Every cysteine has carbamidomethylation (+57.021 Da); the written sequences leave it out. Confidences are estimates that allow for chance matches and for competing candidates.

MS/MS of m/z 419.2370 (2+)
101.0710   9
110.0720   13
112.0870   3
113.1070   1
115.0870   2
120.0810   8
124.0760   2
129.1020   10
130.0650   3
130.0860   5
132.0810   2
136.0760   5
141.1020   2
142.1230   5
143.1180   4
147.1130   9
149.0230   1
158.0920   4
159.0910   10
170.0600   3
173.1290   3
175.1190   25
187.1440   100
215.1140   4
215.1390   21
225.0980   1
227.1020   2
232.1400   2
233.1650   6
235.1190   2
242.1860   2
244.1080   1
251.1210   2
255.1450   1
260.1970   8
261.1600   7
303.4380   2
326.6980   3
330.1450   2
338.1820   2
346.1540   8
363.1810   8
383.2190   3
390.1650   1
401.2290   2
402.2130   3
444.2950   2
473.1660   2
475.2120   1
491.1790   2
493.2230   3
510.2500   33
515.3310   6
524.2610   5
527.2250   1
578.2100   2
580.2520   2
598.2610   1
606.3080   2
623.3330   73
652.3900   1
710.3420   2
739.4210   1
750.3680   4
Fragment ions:
y1 +R: 175.12
y2 +G: 232.14
y3 +M: 363.18
y4 +F: 510.25
y5 +I: 623.33
b2 +TI: 215.14
y1-NH3: 158.09
y2-NH3: 215.11
y3-NH3: 346.15
y4-NH3: 493.22
y5-NH3: 606.31
a2: 187.14
internal IF-CO: 233.17
internal IF: 261.16
imm(R-NH3): 112.09
imm(F): 120.08
Top candidate: TIIFMGR
Confidence: almost certain, 99%
Also possible: nothing close
Calculated monoisotopic mass: 836.4578 Da
Error: +1.9 ppm
Bonds covered: 5 of 6
Precursor neutral mass: 836.459 Da
Termini: one end was not made by the enzyme

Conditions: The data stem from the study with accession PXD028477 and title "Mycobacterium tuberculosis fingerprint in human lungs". The study's record names Homo sapiens and Mycobacterium tuberculosis H37Rv. Experimental condition: material: exhaled breath condensate; extract: total protein, trypsin digest. Protein digestion was performed with trypsin. Acquired on Q Exactive HF-X.